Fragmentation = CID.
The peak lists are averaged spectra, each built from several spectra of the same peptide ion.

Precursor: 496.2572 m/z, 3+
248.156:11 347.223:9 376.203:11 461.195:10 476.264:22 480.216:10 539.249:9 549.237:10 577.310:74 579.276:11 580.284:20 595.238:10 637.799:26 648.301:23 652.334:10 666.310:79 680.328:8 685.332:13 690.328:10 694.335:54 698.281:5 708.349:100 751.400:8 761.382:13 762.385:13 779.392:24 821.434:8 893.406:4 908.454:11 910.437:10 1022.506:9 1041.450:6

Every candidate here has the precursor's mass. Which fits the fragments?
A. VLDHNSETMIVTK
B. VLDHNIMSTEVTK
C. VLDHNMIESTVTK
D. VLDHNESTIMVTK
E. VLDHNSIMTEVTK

E, that is, VLDHNSIMTEVTK.

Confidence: 99%
What each peak is: y(6) = 708.35, b(6) = 666.31, y(5) = 577.31, y(12)^2+ = 694.34, y(11)^2+ = 637.80, b(7) = 779.39, b(6)-H2O = 648.30, y(4) = 476.26, y(10)^2+ = 580.28, b(7)-H2O = 761.38, y(12)-H2O^2+ = 685.33, y(2) = 248.16, y(8) = 908.45, b(5) = 579.28, int(LDHN) = 480.22, b(8) = 910.44, y(6)-H2O = 690.33, int(MTEV) = 461.20, y(9) = 1022.51, y(3) = 347.22, y(7) = 821.43, a(7) = 751.40, b(8)-NH3 = 893.41